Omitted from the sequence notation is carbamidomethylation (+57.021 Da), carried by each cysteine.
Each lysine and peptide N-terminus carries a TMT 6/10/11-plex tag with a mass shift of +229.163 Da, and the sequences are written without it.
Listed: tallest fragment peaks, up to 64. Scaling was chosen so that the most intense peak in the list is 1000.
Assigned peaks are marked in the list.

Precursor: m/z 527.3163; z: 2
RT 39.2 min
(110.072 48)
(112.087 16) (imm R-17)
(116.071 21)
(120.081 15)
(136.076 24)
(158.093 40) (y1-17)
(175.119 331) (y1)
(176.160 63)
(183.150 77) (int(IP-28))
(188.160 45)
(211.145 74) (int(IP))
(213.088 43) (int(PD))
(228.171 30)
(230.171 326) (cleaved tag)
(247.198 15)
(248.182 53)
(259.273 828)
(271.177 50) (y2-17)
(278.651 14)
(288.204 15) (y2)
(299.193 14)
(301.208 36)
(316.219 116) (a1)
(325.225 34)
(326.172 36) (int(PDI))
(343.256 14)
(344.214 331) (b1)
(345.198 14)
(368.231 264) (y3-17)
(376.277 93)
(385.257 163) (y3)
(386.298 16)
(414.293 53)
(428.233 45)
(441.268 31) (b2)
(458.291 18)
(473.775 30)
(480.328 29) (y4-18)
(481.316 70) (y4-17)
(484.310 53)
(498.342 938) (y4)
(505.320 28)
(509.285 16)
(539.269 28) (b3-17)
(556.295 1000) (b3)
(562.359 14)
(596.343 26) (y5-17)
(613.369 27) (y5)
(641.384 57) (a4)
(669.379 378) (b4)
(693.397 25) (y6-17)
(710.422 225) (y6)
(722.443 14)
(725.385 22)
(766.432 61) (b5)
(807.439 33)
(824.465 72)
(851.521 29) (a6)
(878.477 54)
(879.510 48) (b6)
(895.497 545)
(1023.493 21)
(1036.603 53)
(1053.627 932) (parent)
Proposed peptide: NPDIPLR (prob. 99%)
Calculated mass: 1052.6181 Da | Matched intensity: 70% | Bond coverage: 6 of 6 | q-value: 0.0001 | Organism: Bacillus subtilis | Measured neutral mass: 1052.618 Da

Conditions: Species of origin: Bacillus subtilis PY79. Sample details: strain: PY79; material: mature spores; extract: high pH reversed-phase peptide fraction; fraction: 3. Digest: trypsin. The mass spectrometer was Orbitrap Fusion.